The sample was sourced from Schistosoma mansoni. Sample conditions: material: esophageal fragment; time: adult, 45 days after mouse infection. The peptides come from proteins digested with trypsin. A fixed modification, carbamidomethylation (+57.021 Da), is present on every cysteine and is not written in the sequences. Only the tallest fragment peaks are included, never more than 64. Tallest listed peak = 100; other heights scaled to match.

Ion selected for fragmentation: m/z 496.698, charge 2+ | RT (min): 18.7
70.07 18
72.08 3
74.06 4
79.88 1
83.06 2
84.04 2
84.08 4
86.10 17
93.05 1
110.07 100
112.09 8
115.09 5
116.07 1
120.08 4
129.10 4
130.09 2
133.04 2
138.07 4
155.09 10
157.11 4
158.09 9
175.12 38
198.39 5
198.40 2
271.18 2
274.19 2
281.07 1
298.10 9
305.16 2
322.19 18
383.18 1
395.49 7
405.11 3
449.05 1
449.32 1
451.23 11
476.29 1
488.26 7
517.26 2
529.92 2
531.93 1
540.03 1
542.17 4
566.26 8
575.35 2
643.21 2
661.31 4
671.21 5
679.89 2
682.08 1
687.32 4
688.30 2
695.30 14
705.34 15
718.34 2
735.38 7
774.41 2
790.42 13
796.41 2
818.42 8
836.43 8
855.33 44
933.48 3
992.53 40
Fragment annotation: y1 at 175.12, y2 at 322.19, y3 at 451.23, y4 at 566.26, y5 at 695.30, y6 at 855.33, b2 at 298.10, b4 at 542.17, b5 at 671.21, y1-H2O at 157.11, y1-NH3 at 158.09, y2-NH3 at 305.16, a5 at 643.21, internal CED at 405.11, immonium E-H2O at 84.04, immonium H at 110.07, immonium R-NH3 at 112.09, immonium F at 120.08, immonium C(cam) at 133.04
Candidate: HCEDEFR (secure, 99%)
Mods: only the fixed ones
Explained intensity: 56%
Bonds covered: 6 of 6
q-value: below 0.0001
Protein: NADH dehydrogenase [ubiquinone] 1 alpha subcomplex subunit 8 (G4VIB9)
Location: 78-84
Species: Schistosoma mansoni
Measured neutral mass: 991.381 Da
Likely interfering peptide: RTCVSTIR, 2+, precursor 496.77. Ions: y4 at 476.29, b4 at 517.26, y5 at 575.35, b6 at 705.34, y6 at 735.38, b7 at 818.42, y7 at 836.43